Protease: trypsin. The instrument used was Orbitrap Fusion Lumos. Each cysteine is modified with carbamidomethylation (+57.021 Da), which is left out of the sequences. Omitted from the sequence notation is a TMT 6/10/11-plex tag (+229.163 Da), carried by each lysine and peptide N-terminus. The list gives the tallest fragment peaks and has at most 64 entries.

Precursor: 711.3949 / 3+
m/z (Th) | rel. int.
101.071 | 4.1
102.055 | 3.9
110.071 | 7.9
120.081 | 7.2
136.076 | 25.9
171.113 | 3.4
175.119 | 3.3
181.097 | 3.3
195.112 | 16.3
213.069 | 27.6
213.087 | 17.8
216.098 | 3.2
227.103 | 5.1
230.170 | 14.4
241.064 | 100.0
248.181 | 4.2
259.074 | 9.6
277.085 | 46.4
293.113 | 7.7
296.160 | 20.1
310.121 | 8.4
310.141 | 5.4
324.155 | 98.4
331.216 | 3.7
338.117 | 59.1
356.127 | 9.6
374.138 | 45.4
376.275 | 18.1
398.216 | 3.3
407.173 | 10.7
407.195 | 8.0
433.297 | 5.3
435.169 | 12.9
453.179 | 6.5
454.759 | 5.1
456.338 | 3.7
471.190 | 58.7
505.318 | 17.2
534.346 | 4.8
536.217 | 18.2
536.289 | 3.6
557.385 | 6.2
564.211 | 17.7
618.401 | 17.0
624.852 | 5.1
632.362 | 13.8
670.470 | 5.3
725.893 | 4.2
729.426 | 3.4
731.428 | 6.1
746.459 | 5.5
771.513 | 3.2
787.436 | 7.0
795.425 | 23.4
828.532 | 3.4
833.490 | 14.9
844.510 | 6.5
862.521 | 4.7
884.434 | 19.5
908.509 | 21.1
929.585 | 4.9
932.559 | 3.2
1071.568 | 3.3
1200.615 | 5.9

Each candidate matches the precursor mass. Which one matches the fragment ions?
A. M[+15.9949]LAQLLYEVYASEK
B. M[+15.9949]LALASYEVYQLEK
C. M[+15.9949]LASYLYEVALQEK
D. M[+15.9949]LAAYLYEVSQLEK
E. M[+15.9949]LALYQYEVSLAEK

Option D, M[+15.9949]LAAYLYEVSQLEK.

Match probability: 0.99
Assignments: 101.071 is imm(Q), 102.055 is imm(E), 136.076 is imm(Y), 230.170 is cleaved tag, 376.275 is y(1), 505.318 is y(2), 618.401 is y(3), 632.362 is b(4), 729.426 is y(4)-NH3, 731.428 is b(5)-CH4SO, 746.459 is y(4), 795.425 is b(5), 833.490 is y(5), 844.510 is b(6)-CH4SO, 908.509 is b(6), 932.559 is y(6), 1071.568 is b(7), 1200.615 is b(8)